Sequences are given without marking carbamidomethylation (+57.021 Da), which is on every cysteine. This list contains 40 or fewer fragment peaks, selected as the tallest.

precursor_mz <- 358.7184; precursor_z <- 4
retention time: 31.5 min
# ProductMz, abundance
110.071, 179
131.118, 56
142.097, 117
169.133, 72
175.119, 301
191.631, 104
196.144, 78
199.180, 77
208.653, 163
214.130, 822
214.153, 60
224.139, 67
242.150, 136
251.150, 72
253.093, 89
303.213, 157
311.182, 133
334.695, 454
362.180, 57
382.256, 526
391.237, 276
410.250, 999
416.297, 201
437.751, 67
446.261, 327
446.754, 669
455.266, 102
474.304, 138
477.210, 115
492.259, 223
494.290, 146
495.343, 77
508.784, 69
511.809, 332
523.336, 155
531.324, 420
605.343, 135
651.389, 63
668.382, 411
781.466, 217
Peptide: RGPVLQLHDLKR (prob. 99%)
Precursor error: -1.8 ppm | Explained intensity: 84% | From protein: Cell surface glycoprotein MUC18 (MCAM, P43121) | Location: 388-399 | Organism: Homo sapiens
Peak annotations:
* 110.07 = imm H
* 175.12 = y1
* 208.65 = y3^2+
* 214.13 = b2
* 214.15 = int(LQ-28)
* 242.15 = int(LQ)
* 251.15 = int(LH)
* 253.09 = int(HD)
* 303.21 = y2
* 311.18 = b3
* 334.70 = y5^2+
* 382.26 = a4
* 391.24 = y6^2+
* 410.25 = b4
* 416.30 = y3
* 446.26 = y7-18^2+
* 446.75 = y7-17^2+
* 455.27 = y7^2+
* 495.34 = a5
* 508.78 = b9^2+
* 511.81 = y8^2+
* 523.34 = b5
* 531.32 = y4
* 651.39 = b6
* 668.38 = y5
* 781.47 = y6

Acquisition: The sample material stems from Homo sapiens. Fragmentation = HCD.